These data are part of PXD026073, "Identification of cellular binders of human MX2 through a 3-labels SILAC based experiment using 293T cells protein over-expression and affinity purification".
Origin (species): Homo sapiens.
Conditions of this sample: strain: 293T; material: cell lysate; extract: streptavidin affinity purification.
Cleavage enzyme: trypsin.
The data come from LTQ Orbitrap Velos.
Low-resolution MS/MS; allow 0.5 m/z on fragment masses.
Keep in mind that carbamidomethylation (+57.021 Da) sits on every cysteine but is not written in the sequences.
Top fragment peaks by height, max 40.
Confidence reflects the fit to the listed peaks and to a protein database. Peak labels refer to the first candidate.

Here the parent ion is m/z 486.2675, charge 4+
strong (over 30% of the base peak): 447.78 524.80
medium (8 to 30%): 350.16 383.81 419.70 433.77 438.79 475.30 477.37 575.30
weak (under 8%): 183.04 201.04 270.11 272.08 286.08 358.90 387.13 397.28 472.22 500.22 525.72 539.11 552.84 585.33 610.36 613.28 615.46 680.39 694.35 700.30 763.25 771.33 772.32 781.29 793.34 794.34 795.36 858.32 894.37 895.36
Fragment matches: y7^2 = 419.70; y9^2 +PI = 524.80; y9^3 = 350.16; y10^2 +T = 575.30; b7 = 793.34; b7^2 = 397.28; b8 +T = 894.37; b8^2 = 447.78; b10^2 +PI = 552.84; b8-18^2 = 438.79; b7 isotope = 794.34; b8 isotope = 895.36
Candidates:
1. IGR[+10.0083]IEDVTPIPSDSTR[+10.0083]R[+10.0083]	high, 90%
Calculated mass: 1941.0422 Da
Mass error: -0.7 ppm
Share of listed intensity explained: 67%
Protein: Small ribosomal subunit protein uS11 (RPS14, P62263)
Organism: Homo sapiens
Order taken from the database: I1-V7, P9-I10, P11-R17